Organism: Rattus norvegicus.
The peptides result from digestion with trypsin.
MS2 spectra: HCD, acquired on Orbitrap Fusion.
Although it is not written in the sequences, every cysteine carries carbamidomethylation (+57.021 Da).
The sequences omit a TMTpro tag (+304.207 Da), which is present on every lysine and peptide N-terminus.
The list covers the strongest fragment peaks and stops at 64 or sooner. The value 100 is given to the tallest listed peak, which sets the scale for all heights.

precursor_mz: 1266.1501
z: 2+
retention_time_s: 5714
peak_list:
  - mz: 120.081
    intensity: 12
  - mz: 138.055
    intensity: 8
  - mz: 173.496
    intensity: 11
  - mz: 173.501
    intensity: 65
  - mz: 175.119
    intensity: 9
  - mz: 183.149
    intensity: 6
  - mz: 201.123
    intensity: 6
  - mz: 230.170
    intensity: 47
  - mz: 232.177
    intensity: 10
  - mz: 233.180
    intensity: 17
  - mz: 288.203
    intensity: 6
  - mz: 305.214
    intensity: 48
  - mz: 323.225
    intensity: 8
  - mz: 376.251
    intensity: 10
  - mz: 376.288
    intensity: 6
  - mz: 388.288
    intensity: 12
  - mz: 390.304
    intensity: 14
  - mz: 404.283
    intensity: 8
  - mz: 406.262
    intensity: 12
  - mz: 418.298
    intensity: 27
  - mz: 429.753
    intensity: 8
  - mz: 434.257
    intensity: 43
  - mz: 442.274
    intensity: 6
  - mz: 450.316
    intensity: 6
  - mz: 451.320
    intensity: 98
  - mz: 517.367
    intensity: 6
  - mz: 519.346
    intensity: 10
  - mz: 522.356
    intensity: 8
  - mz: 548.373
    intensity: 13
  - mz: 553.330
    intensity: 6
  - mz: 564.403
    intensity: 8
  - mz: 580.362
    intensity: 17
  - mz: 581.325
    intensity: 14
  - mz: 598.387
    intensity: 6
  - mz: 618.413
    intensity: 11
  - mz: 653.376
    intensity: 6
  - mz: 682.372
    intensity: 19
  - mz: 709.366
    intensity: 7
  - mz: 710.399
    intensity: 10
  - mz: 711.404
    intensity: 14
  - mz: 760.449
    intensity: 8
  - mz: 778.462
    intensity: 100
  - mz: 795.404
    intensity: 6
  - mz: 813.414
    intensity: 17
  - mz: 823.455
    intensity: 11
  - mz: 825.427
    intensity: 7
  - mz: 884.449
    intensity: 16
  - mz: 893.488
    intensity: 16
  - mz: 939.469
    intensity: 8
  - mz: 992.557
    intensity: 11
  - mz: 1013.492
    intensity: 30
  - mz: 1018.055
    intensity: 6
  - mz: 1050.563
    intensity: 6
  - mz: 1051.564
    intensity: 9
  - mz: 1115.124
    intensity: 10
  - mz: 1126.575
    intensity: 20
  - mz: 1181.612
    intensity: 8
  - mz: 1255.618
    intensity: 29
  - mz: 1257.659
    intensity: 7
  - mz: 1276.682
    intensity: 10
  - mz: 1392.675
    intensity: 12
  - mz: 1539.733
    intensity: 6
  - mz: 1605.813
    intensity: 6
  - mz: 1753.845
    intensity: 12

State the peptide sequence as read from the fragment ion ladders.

The precursor has m/z 1266.1501 and charge 2+, which gives a neutral mass of 2530.286 Da.

The y-ion series, read from the C-terminus, with a start of 19.018 (water plus a proton):
y1 451.320: +432.302 = K(+304.21)
y2 580.362: +129.042 = E
y4 778.462: +198.100 = maybe P + T; order not shown
y5 893.488: +115.026 = D
y6 992.557: +99.069 = V
y8 1276.682: +284.125 = maybe F + H; order not shown
Subtract the last y ion from the whole peptide (MH+): 1254.61 = a gap, not read here

In the b series, reading runs from the N-terminus and begins at a proton (1.007):
b1 434.257: +433.250 = E with the terminal +304.21
b2 581.325: +147.068 = F
b3 682.372: +101.047 = T
b4 813.414: +131.042 = M
b5 884.449: +71.035 = A
b6 1013.492: +129.043 = E
b7 1126.575: +113.083 = L/I
b8 1255.618: +129.043 = E
b9 1392.675: +137.057 = H
b10 1539.733: +147.058 = F
b12 1753.845: +214.112 = maybe D + V, or L/I + T; order not shown

From these steps alone: EFTMAELEHFVD[198.100 Da]EK. L stands for leucine or isoleucine, which have the same mass.

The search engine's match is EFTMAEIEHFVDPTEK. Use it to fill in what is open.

PT accounts for the 198.100 gap (calc. 198.100).
Its calculated mass is 2530.291 Da, and the precursor gives 2530.286.

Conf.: very high
Fragment matches: y1 +K = 451.320, y2 +E = 580.362, y4 +PT = 778.462, y5 +D = 893.488, y6 +V = 992.557, y8 +HF = 1276.682, b1 +E = 434.257, b2 +F = 581.325, b3 +T = 682.372, b4 +M = 813.414, b5 +A = 884.449, b6 +E = 1013.492, b7 +I = 1126.575, b8 +E = 1255.618, b9 +H = 1392.675, b10 +F = 1539.733, b12 +VD = 1753.845, y4-H2O = 760.449, b4-H2O = 795.404, a1 = 406.262, a2 = 553.330, imm(F) = 120.081, whole tag = 305.214